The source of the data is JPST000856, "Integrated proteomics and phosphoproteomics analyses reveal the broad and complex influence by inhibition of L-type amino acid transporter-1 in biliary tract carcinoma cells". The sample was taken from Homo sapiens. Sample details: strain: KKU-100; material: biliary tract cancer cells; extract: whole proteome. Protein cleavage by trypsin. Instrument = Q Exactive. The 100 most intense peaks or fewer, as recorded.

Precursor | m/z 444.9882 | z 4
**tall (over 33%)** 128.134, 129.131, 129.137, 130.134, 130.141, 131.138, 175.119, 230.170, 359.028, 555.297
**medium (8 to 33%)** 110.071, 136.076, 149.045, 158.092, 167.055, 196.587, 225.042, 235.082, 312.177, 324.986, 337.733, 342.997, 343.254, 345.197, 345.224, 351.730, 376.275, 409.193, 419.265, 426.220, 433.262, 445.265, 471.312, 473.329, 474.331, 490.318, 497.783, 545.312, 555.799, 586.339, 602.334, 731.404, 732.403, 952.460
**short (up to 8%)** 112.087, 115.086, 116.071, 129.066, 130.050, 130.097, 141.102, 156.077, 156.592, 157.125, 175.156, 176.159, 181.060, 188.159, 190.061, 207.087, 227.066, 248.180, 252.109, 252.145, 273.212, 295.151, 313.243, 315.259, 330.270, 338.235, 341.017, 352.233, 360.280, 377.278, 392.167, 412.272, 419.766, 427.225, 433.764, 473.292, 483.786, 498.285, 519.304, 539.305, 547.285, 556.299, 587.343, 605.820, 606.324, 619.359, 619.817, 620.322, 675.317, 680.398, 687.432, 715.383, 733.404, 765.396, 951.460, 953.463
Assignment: (tmt)-N(deam)K(tmt)YEDEINHR 0.99
Intensity explained: 51%; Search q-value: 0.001; Protein match: Keratin, type II cytoskeletal 7 (KRT7, P08729); Organism: Homo sapiens
Assigned peaks: 175.119: y1 +R | 312.177: y2 +H | 156.592: y2++ | 426.220: y3 +N | 539.305: y4 +I | 345.197: b1 +(tmt)-N(deam) | 351.730: b2++ +K(tmt) | 433.262: b3++ +Y | 497.783: b4++ +E | 555.297: b5++ +D | 619.817: b6++ +E | 158.092: y1-NH3 | 295.151: y2-NH3 | 409.193: y3-NH3 | 765.396: int. K(tmt)YED | 110.071: imm(H) | 112.087: imm(R-NH3) | 136.076: imm(Y) | 230.170: intact tag | 128.134: reporter ion | 129.131: reporter ion | 129.137: reporter ion | 130.134: reporter ion | 130.141: reporter ion | 131.138: reporter ion | 352.233: b2++ isotope | 427.225: y3 isotope | 433.764: b3++ isotope | 498.285: b4++ isotope | 555.799: b5++ isotope | 556.299: b5++ 2nd isotope | 620.322: b6++ isotope